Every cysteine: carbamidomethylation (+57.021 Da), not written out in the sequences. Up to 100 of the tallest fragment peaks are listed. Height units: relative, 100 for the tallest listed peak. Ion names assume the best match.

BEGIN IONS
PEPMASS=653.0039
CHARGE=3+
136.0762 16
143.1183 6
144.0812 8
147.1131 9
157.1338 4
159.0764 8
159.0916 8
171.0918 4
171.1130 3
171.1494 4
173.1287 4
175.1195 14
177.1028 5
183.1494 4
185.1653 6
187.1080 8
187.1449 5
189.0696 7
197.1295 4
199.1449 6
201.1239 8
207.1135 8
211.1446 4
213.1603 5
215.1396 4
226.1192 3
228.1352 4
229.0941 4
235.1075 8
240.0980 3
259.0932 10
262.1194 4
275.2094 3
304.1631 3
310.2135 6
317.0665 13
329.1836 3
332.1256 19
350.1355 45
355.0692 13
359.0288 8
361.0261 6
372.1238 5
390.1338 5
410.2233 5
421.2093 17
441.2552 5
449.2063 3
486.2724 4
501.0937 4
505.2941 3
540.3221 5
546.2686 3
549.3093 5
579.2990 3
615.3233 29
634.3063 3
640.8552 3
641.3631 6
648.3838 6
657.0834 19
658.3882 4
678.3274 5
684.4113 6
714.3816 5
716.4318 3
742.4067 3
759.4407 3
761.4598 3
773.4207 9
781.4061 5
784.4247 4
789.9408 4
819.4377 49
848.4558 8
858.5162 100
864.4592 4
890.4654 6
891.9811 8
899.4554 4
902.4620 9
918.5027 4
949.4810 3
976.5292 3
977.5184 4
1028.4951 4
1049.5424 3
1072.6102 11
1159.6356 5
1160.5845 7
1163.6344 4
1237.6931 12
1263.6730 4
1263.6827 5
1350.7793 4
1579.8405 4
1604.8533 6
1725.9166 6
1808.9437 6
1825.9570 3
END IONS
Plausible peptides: no reliable match

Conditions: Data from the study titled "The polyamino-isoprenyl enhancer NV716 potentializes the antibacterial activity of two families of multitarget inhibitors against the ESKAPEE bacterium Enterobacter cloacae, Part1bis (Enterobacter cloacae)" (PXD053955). organism=Enterobacter cloacae. The sample: strain: ATCC 23355; material: cell lysate; extract: streptavidin enrichment of click-labelled proteins. Protein cleavage by trypsin. These spectra were measured on Q Exactive Plus. Fragment peaks have been charge-reduced to 1+ wherever their charge could be determined.